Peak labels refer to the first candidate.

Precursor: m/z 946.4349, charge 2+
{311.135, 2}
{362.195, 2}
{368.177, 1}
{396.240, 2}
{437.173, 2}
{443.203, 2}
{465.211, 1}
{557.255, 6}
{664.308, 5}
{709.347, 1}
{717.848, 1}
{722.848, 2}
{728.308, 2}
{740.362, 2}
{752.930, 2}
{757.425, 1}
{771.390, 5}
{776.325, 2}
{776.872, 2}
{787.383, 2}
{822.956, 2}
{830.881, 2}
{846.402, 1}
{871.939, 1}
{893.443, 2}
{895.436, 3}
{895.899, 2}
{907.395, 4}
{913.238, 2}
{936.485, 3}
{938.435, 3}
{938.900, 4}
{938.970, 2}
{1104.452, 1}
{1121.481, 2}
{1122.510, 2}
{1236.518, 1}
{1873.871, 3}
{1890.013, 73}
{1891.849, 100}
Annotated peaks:
m/z 311.135: b3-H2O
m/z 557.255: b5
m/z 664.308: y5
m/z 717.848: y11++
m/z 771.390: b6
m/z 846.402: y13++
m/z 907.395: y7
m/z 1104.452: y9-NH3
m/z 1121.481: y9
Possible sequences: {"EAQEVK[hydroxyisobutyryl]DVDQNLM[Oxidation]DR": "40%", "anything else": "60%"}

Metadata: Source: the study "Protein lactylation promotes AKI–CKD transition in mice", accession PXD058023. Sample source (organism): Mus musculus. Recorded for this sample: material: kidney. The protein sample was treated with trypsin for digestion. Recorded on timsTOF Pro. Multiply charged fragments may be listed at their singly charged m/z, since the data were charge-deconvoluted.